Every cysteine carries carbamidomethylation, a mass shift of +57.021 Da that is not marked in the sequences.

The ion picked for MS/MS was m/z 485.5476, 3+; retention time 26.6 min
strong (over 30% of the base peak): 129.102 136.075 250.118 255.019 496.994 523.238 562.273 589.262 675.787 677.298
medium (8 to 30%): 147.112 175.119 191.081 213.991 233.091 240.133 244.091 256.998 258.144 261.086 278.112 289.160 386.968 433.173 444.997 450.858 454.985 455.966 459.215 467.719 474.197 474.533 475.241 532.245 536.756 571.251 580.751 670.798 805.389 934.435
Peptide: NYNEEKDSWNR
ID confidence: secure
Modifications: none; Error: -0.9 ppm; Cleavages seen: 10 of 10; Source protein: Acetylcholine receptor subunit delta (CHRND, Q07001); Location: 454-464; Organism: Homo sapiens; Residues the ladder does not order: none
Assignments: {"677.298": "y5", "250.118": "a2", "589.262": "y9(2+)", "136.075": "immonium Y", "562.273": "y4", "523.238": "y8-18(2+)", "289.160": "y2", "580.751": "y9-17(2+)", "475.241": "y3", "805.389": "y6", "670.798": "y10(2+)", "175.119": "y1", "934.435": "y7", "240.133": "int(EK-18)", "459.215": "y7-17(2+)", "467.719": "y7(2+)", "532.245": "y8(2+)", "258.144": "int(EK)", "278.112": "b2", "244.091": "int(NE)", "261.086": "b2-17"}

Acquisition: The sample under study is from Homo sapiens. Fragmentation technique: HCD.